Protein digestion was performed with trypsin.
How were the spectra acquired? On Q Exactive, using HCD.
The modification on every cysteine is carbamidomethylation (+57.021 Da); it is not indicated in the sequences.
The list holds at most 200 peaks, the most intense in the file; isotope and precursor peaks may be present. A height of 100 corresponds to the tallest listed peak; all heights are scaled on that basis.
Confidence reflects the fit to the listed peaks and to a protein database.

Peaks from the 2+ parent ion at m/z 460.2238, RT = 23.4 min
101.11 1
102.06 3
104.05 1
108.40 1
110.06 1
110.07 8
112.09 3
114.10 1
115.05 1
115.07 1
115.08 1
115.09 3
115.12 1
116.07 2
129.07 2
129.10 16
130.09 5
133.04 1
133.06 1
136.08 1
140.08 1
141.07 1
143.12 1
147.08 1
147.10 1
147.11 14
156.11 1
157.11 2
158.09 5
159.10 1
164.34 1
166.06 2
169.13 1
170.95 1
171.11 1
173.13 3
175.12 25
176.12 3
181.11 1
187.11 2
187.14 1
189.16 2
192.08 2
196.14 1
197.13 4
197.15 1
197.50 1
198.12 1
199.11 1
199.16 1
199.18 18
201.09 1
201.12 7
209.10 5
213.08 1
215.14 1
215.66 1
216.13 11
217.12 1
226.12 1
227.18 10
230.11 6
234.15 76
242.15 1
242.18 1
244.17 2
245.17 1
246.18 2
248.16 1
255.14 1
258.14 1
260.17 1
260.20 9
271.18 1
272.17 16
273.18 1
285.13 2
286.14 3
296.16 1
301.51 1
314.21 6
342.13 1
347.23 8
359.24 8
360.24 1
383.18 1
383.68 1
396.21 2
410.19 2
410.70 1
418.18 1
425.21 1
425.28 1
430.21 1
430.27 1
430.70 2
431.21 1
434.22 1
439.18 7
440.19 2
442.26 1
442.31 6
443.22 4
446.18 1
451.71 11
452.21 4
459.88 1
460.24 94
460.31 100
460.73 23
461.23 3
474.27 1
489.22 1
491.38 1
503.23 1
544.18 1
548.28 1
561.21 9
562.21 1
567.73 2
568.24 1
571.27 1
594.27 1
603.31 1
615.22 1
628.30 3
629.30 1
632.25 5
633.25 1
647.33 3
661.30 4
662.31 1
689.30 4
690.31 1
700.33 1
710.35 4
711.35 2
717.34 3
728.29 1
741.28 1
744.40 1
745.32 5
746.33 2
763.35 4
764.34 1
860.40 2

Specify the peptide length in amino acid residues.
7 residues in total.

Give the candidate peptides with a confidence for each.
RCEDALR
Posterior probability: 99%
Other contenders: -

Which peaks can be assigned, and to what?
102.06 E immonium, 112.09 R-NH3 immonium, 133.04 C(cam) immonium, 157.11 y1-H2O, 158.09 y1-NH3, 159.10 y1-NH3 13C, 175.12 y1, 176.12 y1 13C, 271.18 y2-NH3, 359.24 y3, 360.24 y3 13C, 418.18 a3, 446.18 b3, 451.71 parent-NH3++, 452.21 parent-NH3++ 13C, 474.27 y4, 544.18 b4-NH3, 561.21 b4, 562.21 b4 13C, 603.31 y5, 615.22 b5-NH3, 632.25 b5, 633.25 b5 13C, 728.29 b6-NH3, 745.32 b6, 746.33 b6 13C, 763.35 y6

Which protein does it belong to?
Dedicator of cytokinesis protein 7 (DOCK7, Q96N67, Homo sapiens), residues 2071 to 2077 (not unique: other genes encoding it, 38).

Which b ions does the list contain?
b3, b4, b5 and b6.

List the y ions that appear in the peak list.
y1, y3, y4, y5 and y6.